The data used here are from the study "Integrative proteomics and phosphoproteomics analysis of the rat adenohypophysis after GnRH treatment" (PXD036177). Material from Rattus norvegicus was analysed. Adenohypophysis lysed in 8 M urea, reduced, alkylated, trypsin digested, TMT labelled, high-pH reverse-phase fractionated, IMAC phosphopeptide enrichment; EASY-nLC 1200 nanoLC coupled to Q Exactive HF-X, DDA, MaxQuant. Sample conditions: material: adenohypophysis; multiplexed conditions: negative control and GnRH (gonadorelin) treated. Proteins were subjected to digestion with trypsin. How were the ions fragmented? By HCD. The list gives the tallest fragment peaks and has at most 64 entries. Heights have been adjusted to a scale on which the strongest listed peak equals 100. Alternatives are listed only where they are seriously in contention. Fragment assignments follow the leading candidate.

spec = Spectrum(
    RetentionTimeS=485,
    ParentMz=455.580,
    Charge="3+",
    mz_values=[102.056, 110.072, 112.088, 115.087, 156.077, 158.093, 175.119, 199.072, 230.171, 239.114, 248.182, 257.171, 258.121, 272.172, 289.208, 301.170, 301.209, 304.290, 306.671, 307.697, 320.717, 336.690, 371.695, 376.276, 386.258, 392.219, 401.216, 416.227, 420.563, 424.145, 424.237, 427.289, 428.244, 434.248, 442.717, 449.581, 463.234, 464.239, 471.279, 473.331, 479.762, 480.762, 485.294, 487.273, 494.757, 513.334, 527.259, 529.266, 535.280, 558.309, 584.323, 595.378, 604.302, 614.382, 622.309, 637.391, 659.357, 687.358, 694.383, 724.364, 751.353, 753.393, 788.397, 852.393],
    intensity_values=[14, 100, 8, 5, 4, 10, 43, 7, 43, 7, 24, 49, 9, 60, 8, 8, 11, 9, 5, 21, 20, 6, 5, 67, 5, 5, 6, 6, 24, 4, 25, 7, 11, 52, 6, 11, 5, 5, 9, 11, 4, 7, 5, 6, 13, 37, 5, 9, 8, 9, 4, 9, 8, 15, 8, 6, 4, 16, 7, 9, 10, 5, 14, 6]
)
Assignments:
102.056	E immonium
110.072	H immonium
230.171	whole tag
257.171	y2 2+
289.208	a1
301.170	y6 3+
307.697	y3 2+
376.276	y1
434.248	parent-CH4SO 3+
449.581	parent-H2O 3+
464.239	b2
471.279	b3-CH4SO
513.334	y2
535.280	b3
558.309	b4-CH4SO
604.302	b4-H2O
614.382	y3
622.309	b4
687.358	b5-CH4SO
751.353	b5
788.397	b6-CH4SO
852.393	b6
First choice: (+229.16)-SM(+15.99)ASETHK(+229.16)
Conf.: 99%
Mods: a TMT 6/10/11-plex tag on the N-terminus, oxidation on M2 and a TMT 6/10/11-plex tag on K8 | Bond coverage: 6 of 7 | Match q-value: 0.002 | From protein: Poly(U)-binding-splicing factor PUF60 (Puf60, Q9WV25) | Location: 525-532 | Protein's organism: Rattus norvegicus | Precursor neutral mass: 1363.718 Da | Termini: one end was not made by the enzyme | Order taken from the database: S1-M2